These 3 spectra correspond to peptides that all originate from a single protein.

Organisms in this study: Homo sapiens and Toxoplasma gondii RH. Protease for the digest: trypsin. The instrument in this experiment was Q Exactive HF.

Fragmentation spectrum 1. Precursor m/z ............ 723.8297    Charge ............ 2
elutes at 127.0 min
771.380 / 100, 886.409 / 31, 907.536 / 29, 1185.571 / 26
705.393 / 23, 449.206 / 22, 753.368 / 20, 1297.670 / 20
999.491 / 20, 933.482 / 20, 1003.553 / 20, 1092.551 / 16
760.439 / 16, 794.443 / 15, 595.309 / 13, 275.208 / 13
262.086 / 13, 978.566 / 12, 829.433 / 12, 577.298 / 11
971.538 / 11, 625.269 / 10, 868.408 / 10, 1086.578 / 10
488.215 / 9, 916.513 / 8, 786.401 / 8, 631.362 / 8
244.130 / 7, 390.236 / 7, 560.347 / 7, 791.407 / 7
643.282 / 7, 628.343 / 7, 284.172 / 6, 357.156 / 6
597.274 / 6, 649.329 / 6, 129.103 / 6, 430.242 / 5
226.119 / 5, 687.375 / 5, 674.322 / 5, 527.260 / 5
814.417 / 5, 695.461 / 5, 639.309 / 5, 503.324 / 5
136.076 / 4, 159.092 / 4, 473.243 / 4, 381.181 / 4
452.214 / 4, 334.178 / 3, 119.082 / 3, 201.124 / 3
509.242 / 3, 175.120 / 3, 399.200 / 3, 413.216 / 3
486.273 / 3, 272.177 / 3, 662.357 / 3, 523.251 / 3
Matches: {"TC(+57.02)WIDPFQDHK": 0.99}
Peak assignments:
- 129.10: y1-H2O
- 159.09: immonium W
- 262.09: b2
- 284.17: y2
- 399.20: y3
- 473.24: internal IDPF
- 488.22: internal DPFQ
- 509.24: y4-H2O
- 527.26: y4
- 674.32: y5
- 753.37: y6-H2O
- 771.38: y6
- 886.41: y7
- 999.49: y8
- 1185.57: y9

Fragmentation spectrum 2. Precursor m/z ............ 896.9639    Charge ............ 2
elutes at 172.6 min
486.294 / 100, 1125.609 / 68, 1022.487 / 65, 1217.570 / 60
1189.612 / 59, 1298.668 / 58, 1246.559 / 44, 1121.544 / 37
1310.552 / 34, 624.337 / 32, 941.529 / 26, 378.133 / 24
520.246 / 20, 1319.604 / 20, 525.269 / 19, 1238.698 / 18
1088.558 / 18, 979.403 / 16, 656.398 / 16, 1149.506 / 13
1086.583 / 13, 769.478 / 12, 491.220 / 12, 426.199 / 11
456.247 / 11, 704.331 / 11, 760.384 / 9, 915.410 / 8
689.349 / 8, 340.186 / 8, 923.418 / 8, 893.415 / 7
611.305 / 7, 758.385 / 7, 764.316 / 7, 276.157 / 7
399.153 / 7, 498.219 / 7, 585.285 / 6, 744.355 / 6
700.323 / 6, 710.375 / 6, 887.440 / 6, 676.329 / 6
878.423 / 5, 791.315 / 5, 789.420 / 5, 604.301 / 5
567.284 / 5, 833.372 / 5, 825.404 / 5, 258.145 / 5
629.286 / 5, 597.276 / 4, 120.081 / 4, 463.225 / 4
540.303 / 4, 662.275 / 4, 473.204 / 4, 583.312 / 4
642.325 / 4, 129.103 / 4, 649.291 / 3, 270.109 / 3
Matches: {"TEM(+15.99)LLTM(+15.99)GDLGLPIEK": 0.99}
Peak assignments:
- 129.10: y1-H2O
- 258.15: y2-H2O
- 276.16: y2
- 340.19: internal PIE
- 378.13: b3
- 463.23: a4
- 473.20: b4-H2O
- 486.29: y4
- 491.22: b4
- 540.30: b5-CH4SO
- 604.30: b5
- 656.40: y6
- 769.48: y7
- 941.53: y9
- 1088.56: y10
- 1125.61: y11-CH4SO
- 1189.61: y11
- 1238.70: y12-CH4SO
Probably mixed in: VPNDVVPGDEVLFPAYSQDEPEM(+15.99)K/3 at m/z 897.76, with b4 426.20, y4 520.25, b5 525.27, b6 624.34, y5 649.29, y6 764.32, y8 979.40, b11 1121.54, y11 1310.55

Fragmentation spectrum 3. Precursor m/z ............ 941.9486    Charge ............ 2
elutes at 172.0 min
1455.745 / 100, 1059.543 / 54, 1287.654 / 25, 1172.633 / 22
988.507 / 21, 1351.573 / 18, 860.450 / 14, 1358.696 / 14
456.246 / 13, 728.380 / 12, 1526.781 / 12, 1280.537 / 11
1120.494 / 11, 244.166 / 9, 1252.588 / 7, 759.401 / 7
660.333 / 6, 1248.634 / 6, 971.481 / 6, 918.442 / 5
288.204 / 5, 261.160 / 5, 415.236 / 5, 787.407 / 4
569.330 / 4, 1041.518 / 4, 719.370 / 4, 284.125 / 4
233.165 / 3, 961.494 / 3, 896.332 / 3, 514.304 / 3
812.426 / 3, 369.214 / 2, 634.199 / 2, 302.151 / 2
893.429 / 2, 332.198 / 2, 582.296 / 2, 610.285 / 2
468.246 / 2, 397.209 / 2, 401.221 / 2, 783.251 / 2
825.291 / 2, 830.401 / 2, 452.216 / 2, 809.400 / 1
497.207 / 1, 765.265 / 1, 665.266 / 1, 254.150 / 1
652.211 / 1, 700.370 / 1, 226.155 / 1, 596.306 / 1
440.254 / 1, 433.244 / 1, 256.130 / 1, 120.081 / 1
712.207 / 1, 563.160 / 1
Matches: {"LFATVAC(+57.02)SDMSMIPDPK": 0.99}
Peak assignments:
- 120.08: immonium F
- 226.16: y2-H2O
- 233.17: a2
- 244.17: y2
- 261.16: b2
- 332.20: b3
- 415.24: b4-H2O
- 433.24: b4
- 456.25: y4
- 514.30: b5-H2O
- 569.33: y5
- 700.37: y6
- 787.41: y7
- 918.44: y8
- 1120.49: y10
- 1280.54: y11
- 1351.57: y12

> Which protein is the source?
Lengsin (BN1205_020740, B6KDM7, Toxoplasma gondii).

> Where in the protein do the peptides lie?
LFATVACSDMSMIPDPK (164-180), TCWIDPFQDHK (181-191), TEMLLTMGDLGLPIEK (304-319).

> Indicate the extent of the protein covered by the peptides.
8% coverage, from 44 of 579 residues.